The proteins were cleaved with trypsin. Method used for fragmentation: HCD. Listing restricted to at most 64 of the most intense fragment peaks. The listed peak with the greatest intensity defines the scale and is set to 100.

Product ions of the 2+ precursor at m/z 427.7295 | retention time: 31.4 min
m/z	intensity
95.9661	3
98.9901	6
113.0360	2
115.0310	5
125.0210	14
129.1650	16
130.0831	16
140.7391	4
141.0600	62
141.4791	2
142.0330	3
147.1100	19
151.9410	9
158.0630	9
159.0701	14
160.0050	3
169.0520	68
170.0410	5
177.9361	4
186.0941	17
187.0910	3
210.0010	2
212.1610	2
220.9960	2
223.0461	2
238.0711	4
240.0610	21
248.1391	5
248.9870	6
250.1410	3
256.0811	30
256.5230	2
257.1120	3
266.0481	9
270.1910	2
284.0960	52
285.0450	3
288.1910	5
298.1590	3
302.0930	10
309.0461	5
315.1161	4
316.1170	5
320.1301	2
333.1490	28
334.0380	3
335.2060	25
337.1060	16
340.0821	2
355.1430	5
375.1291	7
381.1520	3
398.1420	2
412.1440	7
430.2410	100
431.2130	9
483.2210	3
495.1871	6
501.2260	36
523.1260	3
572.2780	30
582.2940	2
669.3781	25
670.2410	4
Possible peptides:
1) ANPAAPWK	high
PTMs: none
Chemical formula: C40H59N11O10
Matched intensity: 23%
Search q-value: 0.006
Observed mass: 853.444 Da
Residues whose order the peaks leave open: A1-N2, P3-A5, P6-W7
Marked peaks: 130.0831 (y1-NH3+), 147.1100 (y1+), 186.0941 (b2+), 430.2410 (y3+), 669.3781 (y6+)